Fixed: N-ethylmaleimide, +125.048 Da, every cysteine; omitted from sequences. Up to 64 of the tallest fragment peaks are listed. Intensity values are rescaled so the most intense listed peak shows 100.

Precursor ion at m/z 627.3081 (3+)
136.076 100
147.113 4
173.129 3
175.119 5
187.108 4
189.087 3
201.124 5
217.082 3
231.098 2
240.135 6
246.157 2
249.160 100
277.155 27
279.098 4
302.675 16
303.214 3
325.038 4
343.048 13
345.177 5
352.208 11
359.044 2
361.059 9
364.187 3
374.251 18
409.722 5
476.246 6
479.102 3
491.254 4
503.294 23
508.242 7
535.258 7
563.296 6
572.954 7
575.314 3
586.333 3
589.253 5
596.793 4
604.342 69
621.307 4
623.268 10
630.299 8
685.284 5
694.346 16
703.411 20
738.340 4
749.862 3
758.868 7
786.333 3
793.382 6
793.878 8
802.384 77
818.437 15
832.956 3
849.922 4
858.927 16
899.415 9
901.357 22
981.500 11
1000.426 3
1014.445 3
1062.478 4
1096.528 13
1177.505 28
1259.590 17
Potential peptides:
#1 YLSEKYDYDVTEARK: high, 99%
Modified residues: none
Elemental formula: C84H126N20O29
Calculated monoisotopic mass: 1878.9000 Da
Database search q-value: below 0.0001
From protein: Eukaryotic translation elongation factor 2 (eEF2, P13060)
Location: 620-634
Protein's organism: Drosophila melanogaster
Observed mass: 1878.902 Da
Ion assignments:
  249.16 a2
  136.08 imm Y
  802.38 y13^2
  604.34 y5
  1177.51 b9
  277.16 b2
  503.29 y4
  703.41 y6
  374.25 y3
  1259.59 y10
  694.35 y11^2
  858.93 y14^2
  302.68 y5^2
  818.44 y7
  1096.53 y9
  352.21 y6^2
  981.50 y8
  899.42 b7
  630.30 y10^2
  793.88 y13-17^2
  572.95 y14^3
  758.87 y12^2
  508.24 SEKY internal
  535.26 y13^3
  793.38 y13-18^2
  589.25 b9^2
  409.72 y7^2
  345.18 SEK internal
  201.12 LS internal
  491.25 y8^2
  849.92 y14-18^2
  279.10 YD internal
  621.31 precursor-18^3
  147.11 y1
  1062.48 b8
  173.13 LS-28 internal
  364.19 b3
  586.33 y5-18
  749.86 y12-18^2
  189.09 SE-28 internal
  217.08 SE internal
  303.21 y2
  231.10 TE internal

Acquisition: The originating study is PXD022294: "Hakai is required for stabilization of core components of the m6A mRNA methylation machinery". The sample was obtained from Drosophila melanogaster. The sample: strain: S2R+; material: cells; genotype: control knockdown (lacZ dsRNA). Protein digestion was performed with trypsin. Instrument used: Q Exactive Plus. Fragmentation used: HCD.